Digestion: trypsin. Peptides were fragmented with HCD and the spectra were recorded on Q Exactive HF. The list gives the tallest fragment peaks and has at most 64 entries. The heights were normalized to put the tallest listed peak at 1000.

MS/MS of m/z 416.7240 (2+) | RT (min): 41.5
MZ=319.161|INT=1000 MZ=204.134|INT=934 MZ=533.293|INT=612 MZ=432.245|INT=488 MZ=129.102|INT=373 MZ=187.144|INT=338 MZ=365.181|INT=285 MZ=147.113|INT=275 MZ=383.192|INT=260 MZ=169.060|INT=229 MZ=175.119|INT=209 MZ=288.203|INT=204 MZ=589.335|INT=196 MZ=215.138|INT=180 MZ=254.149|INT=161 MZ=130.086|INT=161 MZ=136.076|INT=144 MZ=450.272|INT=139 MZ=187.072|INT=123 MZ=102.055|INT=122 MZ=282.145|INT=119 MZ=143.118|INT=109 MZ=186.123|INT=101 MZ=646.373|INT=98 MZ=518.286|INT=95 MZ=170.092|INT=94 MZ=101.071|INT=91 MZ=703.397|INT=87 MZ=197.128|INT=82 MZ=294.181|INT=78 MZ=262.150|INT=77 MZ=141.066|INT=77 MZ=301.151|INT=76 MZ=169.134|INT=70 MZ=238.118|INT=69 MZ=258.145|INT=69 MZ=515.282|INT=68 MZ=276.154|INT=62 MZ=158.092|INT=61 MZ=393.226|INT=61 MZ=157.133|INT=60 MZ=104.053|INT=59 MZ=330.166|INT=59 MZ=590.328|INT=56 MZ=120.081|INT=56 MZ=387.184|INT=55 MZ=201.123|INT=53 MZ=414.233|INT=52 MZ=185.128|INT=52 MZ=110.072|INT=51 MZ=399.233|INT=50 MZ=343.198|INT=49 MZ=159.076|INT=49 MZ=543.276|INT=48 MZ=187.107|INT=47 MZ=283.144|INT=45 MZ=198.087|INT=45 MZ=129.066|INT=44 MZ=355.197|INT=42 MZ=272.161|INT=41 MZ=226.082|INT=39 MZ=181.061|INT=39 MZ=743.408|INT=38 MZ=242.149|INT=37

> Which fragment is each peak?
mz,ion
147.113,y1 +K
204.134,y2 +G
319.161,y3 +D
432.245,y4 +I
533.293,y5 +T
646.373,y6 +L
703.397,y7 +G
187.072,b2 +EG
129.102,y1-H2O
130.086,y1-NH3
186.123,y2-H2O
187.107,y2-NH3
301.151,y3-H2O
414.233,y4-H2O
515.282,y5-H2O
258.145,y5-H2O++
343.198,y7-H2O++
169.060,b2-H2O
282.145,b3-H2O
383.192,b4-H2O
102.055,a1
159.076,a2
272.161,a3
187.144,int LT-CO
197.128,int LT-H2O
215.138,int LT
330.166,int TID
387.184,int TIDG

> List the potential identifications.
1. EGLTIDGK	confident, 99%

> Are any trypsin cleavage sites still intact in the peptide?
The peptide contains none.

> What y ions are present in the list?
y1, y2, y3, y4, y5, y6 and y7.